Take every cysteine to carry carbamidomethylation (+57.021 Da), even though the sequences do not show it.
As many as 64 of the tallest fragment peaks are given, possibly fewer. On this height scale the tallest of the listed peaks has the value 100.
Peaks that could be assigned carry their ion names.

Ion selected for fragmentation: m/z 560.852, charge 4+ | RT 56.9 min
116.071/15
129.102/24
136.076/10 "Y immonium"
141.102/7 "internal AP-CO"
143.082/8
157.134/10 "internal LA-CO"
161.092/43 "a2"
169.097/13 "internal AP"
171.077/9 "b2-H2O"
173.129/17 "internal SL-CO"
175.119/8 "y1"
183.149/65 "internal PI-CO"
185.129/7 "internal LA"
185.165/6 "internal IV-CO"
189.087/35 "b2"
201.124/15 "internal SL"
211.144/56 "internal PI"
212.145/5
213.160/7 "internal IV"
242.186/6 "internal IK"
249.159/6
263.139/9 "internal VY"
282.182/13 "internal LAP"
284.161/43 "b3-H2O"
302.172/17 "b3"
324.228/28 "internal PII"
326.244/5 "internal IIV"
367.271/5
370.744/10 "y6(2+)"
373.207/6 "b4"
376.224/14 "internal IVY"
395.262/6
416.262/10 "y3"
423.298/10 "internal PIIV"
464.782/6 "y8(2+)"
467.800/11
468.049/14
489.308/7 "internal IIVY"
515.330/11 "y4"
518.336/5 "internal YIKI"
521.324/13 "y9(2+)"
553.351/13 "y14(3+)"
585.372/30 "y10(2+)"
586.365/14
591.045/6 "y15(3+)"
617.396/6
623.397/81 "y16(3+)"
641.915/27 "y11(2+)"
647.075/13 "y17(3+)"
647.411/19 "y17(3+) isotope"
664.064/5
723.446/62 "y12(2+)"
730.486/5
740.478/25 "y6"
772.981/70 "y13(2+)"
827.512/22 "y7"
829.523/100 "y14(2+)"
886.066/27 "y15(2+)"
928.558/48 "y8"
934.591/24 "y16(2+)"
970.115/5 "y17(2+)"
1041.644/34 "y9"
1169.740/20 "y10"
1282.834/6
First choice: TSLAPIIVYIKITSPKVLQR (confidence 99%)
Formula: C105H182N26O27
From protein: Voltage-dependent L-type calcium channel subunit beta-1 (CACNB1, Q02641)
Observed mass: 2239.379 Da
Order taken from the database: T1-S2, P15-K16, L18-Q19

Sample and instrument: Species sampled: Homo sapiens. The proteins had been digested by trypsin. Fragmentation by HCD.